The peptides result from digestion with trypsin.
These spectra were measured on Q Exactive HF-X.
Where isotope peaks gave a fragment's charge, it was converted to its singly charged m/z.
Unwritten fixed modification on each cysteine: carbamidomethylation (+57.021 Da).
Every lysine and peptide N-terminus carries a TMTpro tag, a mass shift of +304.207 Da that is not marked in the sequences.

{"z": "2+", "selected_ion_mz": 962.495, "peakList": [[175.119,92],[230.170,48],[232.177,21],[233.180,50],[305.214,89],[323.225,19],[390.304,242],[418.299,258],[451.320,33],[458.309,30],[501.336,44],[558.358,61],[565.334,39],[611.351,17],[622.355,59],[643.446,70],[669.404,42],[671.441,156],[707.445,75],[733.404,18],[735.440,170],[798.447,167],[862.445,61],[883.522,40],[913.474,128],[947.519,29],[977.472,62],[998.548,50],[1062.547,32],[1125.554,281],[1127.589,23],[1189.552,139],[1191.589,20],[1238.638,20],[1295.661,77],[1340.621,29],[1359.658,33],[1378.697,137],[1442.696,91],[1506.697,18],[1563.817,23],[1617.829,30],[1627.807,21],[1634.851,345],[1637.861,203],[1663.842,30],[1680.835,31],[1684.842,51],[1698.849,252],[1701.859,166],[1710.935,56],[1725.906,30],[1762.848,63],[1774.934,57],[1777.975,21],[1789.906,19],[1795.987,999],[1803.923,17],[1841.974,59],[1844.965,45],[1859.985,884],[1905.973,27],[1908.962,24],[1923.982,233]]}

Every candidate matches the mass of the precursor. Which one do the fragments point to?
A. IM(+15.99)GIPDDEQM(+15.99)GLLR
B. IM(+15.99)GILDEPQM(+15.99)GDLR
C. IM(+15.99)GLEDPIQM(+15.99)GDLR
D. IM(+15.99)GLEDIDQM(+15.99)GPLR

Option A. Matched b and y fragment ions: 15 for A, 8 for B, 8 for C and 8 for D.

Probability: 99%
Peak labels:
y1: 175.119
cleaved tag: 305.214
a1: 390.304
b1: 418.299
y4: 458.309
b2-64: 501.336
b3-64: 558.358
b2: 565.334
b3: 622.355
y6-64: 669.404
b4-64: 671.441
a4: 707.445
y6: 733.404
b4: 735.440
y7-64: 798.447
y7: 862.445
b6-64: 883.522
y8-64: 913.474
b6: 947.519
y8: 977.472
b7-64: 998.548
b7: 1062.547
y10-64: 1125.554
b8-64: 1127.589
y10: 1189.552
b8: 1191.589
y11-64: 1238.638
y12-64: 1295.661
y12: 1359.658
y13-64: 1442.696
y13: 1506.697
p: 1923.982